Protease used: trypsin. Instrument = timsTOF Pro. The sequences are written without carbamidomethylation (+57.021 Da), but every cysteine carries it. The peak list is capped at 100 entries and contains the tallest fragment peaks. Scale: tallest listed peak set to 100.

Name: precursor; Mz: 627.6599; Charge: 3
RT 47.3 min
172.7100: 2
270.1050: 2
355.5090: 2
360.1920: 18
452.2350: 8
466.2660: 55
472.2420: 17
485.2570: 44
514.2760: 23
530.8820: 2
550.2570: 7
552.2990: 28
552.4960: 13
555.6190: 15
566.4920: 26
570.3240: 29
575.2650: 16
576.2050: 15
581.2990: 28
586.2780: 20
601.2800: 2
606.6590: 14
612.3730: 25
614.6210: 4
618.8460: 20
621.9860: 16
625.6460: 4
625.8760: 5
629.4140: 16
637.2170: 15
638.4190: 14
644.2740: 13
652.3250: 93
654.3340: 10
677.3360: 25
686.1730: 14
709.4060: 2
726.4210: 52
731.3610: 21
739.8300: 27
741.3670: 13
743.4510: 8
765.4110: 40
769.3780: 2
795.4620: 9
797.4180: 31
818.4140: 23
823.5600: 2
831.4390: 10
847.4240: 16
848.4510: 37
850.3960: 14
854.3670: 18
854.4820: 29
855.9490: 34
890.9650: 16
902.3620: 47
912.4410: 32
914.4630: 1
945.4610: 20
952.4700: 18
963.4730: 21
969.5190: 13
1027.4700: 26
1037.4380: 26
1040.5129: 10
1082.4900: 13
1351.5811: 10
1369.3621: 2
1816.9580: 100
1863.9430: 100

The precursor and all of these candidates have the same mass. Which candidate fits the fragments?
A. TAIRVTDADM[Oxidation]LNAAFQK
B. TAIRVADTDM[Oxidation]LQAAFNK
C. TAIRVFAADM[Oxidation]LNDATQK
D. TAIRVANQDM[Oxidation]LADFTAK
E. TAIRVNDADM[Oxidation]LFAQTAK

D.

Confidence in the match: very high
What each peak is: 466.2660 is y4, 485.2570 is b9++, 550.2570 is b10-NH3++, 581.2990 is y5, 612.3730 is b6, 621.9860 is precursor-NH3+++, 652.3250 is y6, 709.4060 is b7-NH3, 726.4210 is b7, 765.4110 is y7, 848.4510 is y8-CH4SO, 854.4820 is b8, 912.4410 is y8, 952.4700 is b9-NH3, 963.4730 is y9-CH4SO, 969.5190 is b9, 1027.4700 is y9